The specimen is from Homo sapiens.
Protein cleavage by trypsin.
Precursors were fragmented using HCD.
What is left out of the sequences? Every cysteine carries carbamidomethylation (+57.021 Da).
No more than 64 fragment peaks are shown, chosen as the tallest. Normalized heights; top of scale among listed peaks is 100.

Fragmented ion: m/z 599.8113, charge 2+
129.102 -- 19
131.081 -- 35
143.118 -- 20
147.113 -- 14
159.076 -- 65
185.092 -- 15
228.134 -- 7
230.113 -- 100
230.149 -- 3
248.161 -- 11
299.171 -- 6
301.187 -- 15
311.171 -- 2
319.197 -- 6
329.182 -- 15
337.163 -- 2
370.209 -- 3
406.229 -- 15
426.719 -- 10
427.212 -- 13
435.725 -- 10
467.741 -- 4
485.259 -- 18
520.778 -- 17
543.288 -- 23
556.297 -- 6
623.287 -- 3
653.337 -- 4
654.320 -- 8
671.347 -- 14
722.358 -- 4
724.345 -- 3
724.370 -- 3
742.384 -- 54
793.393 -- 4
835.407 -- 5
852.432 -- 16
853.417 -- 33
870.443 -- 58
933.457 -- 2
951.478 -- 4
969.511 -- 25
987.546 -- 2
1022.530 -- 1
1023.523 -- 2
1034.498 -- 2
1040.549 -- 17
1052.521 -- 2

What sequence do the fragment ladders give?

With m/z 599.8113 and charge 2+, the precursor has a neutral mass of 1197.608 Da.

We read the y series from the C-terminus, starting from water plus a proton (19.018):
y1 147.113: +128.095 = K
y2 248.161: +101.048 = T
y3 319.197: +71.036 = A
y4 406.229: +87.032 = S
y5 543.288: +137.059 = H
y6 671.347: +128.059 = Q
y7 742.384: +71.037 = A
y8 870.443: +128.059 = Q
y9 969.511: +99.068 = V
y10 1040.549: +71.038 = A
How far from the last y ion to MH+? 158.07 = a gap that fits A + S, or G + T (order open)

b ladder from the N-terminus, baseline proton = 1.007:
b2 159.076: +158.069 = a gap that fits A + S, or G + T (order open)
b3 230.113: +71.037 = A
b4 329.182: +99.069 = V
b(n) 793.393: +464.211 = a stretch that the mass alone does not identify
b(n) 1052.521: +259.128 = a gap that fits K + M (order open)
Last b -> MH+ - H2O (whole peptide): 128.08 = K

What the steps support is <gap 158.069>AVQAQHSATK; they leave the rest open.

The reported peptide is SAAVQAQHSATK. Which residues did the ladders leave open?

SA accounts for the 158.069 gap (calc. 158.069).
The whole peptide comes to 1197.610 Da, against 1197.608 measured.

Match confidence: secure, 99%
Peak assignments: {"y1-18": 129.102, "a2": 131.081, "y1": 147.113, "b2": 159.076, "int(VQ)": 228.134, "b3": 230.113, "y2-18": 230.149, "y2": 248.161, "int(AVQ)": 299.171, "y3-18": 301.187, "b4-18": 311.171, "y3": 319.197, "b4": 329.182, "int(AQH)": 337.163, "int(AAVQ)": 370.209, "y4": 406.229, "y8-18^2": 426.719, "y8-17^2": 427.212, "y8^2": 435.725, "y9^2": 485.259, "y10^2": 520.778, "y5": 543.288, "y11^2": 556.297, "y6-18": 653.337, "y6-17": 654.320, "y6": 671.347, "y7-18": 724.370, "y7": 742.384, "b8": 793.393, "y8-18": 852.432, "y8-17": 853.417, "y8": 870.443, "b10-18": 933.457, "y9": 969.511, "y10-18": 1022.530, "y10-17": 1023.523, "b11-18": 1034.498, "y10": 1040.549, "b11": 1052.521}